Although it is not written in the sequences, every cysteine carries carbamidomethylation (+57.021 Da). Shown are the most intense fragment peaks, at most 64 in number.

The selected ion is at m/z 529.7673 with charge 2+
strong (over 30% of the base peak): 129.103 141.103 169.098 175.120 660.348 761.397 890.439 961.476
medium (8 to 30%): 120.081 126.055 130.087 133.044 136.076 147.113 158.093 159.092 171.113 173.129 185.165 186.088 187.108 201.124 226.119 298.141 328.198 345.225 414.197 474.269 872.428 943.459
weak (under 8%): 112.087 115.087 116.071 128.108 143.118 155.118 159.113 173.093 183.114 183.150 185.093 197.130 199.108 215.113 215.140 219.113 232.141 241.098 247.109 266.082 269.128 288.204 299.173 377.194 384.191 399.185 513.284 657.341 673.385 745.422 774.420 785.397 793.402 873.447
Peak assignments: 175.12 -> y1, 288.20 -> y2, 345.23 -> y3, 474.27 -> y4, 660.35 -> y5, 761.40 -> y6, 890.44 -> y7, 961.48 -> y8, 169.10 -> b2, 298.14 -> b3, 399.19 -> b4, 158.09 -> y1-NH3, 328.20 -> y3-NH3, 872.43 -> y7-H2O, 943.46 -> y8-H2O, 141.10 -> a2, 143.12 -> internal GI-CO, 171.11 -> internal GI, 112.09 -> Imm-R-NH3, 159.09 -> Imm-W
Top hit: PAETWEGIR, 0.99
PTMs: none; Elemental formula: C47H71N13O15; Error: +0.7 ppm; Share of listed intensity explained: 58%; Measured neutral mass: 1057.520 Da

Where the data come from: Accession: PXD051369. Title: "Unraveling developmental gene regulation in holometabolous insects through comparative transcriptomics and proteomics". The sample derives from Bombyx mori. Conditions of this sample: material: whole animal; time: pupa, day 3 post-pupation; stage: pupa. Proteins were proteolysed with trypsin. Measured on Orbitrap Exploris 480 (HCD).